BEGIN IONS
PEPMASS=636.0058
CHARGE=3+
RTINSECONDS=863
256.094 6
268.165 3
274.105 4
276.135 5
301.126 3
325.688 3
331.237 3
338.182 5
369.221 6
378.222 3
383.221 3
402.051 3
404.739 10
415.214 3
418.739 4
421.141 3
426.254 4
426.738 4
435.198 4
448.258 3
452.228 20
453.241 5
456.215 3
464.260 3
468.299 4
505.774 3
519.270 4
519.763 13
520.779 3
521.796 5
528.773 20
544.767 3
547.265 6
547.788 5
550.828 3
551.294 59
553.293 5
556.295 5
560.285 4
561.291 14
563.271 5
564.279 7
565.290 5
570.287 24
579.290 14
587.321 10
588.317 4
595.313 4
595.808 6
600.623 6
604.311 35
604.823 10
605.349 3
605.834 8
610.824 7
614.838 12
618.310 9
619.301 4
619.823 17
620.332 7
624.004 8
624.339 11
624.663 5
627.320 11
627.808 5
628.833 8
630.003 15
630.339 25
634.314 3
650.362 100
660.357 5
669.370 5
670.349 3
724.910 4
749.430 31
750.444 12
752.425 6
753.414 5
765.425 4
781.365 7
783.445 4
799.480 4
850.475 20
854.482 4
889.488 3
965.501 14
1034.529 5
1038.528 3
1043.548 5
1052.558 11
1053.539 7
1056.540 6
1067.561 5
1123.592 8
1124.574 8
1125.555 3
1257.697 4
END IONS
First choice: EGSGKKPVASDTVVVNYR [99%]
Formula: C82H136N24O28
Precursor error: -0.0 ppm
Intensity explained: 56%
Cleavages seen: 11 of 17
Observed mass: 1904.996 Da
Order not shown by the fragments: E1-S3, G4-K6, P7-V8, Y17-R18
Fragment assignments:
338.182 y2
452.228 y3
551.294 y4
650.362 y5
325.688 y5^2
749.430 y6
850.475 y7
965.501 y8
1052.558 y9
1123.592 y10
660.357 y12^2
274.105 b3
587.321 b6
783.445 b8
854.482 b9
1056.540 b11
528.773 b11^2
579.290 b12^2
628.833 b13^2
435.198 y3-NH3
1034.529 y9-H2O
553.293 y10-H2O^2
256.094 b3-H2O
570.287 b6-NH3
765.425 b8-H2O
383.221 b8-H2O^2
418.739 b9-H2O^2
1038.528 b11-H2O
519.763 b11-H2O^2
619.823 b13-H2O^2
669.370 b14-H2O^2
630.003 prec-H2O^3
630.339 prec-NH3^3
268.165 int. PVA

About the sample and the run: Enzymatic digestion was performed using trypsin. Instrument = Orbitrap Exploris 480; fragmentation = HCD.